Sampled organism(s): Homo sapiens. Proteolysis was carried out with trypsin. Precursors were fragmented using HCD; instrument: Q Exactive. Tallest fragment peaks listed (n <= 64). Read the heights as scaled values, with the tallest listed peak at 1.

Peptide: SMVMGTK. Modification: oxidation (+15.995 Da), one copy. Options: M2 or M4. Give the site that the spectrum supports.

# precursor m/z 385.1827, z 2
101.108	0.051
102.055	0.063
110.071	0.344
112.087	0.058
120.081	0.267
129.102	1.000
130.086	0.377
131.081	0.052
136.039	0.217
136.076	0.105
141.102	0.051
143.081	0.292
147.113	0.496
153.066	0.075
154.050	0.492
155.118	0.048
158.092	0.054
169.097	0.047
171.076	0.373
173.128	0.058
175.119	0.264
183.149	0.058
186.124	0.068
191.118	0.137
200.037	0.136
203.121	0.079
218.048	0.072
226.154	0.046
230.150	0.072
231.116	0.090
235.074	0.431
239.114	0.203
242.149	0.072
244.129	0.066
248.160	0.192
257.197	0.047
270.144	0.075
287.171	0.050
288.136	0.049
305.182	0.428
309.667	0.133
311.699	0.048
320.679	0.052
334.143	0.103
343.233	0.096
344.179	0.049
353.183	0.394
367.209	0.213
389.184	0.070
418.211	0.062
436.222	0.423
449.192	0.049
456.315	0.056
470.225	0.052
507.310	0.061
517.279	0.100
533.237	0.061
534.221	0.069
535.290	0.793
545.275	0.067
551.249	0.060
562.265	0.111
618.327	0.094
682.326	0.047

M2 carries the modification: SM(ox)VMGTK. Supporting ion data: b(2) at 235.074, y(4) at 436.222 and y(5) at 535.290. Fit: M2, not M4.

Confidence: high
Fragment matches: {"y(1)": 147.113, "y(2)": 248.160, "y(3)": 305.182, "y(4)": 436.222, "y(5)": 535.290, "y(6)": 682.326, "b(2)": 235.074, "b(3)": 334.143, "y(1)-H2O": 129.102, "y(1)-NH3": 130.086, "y(2)-H2O": 230.150, "y(3)-H2O": 287.171, "y(4)-H2O": 418.211, "y(5)-H2O": 517.279, "y(6)-CH4SO": 618.327, "b(2)-CH4SO": 171.076, "b(3)-CH4SO": 270.144, "precursor-CH4SO^2+": 353.183, "int VMG": 288.136, "int VMGT": 389.184, "Imm-K": 101.108}